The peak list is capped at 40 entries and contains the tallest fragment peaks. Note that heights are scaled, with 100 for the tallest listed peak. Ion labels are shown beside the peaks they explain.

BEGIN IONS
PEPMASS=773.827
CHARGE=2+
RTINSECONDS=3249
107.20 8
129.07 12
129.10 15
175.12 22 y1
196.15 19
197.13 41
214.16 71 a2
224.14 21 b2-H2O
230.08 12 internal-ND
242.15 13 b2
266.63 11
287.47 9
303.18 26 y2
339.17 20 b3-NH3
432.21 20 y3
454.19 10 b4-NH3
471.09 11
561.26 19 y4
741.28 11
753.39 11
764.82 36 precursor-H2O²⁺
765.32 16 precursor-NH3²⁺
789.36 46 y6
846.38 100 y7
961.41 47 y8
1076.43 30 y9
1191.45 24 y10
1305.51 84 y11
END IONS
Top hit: QINDDDGPMEEQR
Match confidence: firm, 99%
PTMs: none
Elemental formula: C60H95N19O27S
Calculated monoisotopic mass: 1545.6365 Da
Intensity explained: 81%
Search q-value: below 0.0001
Precursor neutral mass: 1545.639 Da

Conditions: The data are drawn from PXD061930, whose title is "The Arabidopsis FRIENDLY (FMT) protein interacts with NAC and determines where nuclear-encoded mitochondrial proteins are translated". The sample derives from Arabidopsis thaliana. Sample conditions: material: seedlings; time: 8 days growth, 6 h biotin labelling; medium: liquid medium; extract: streptavidin-purified biotinylated proteins, on-bead trypsin digest. Peptides were generated by digestion with trypsin. The spectra were recorded on Q Exactive Plus.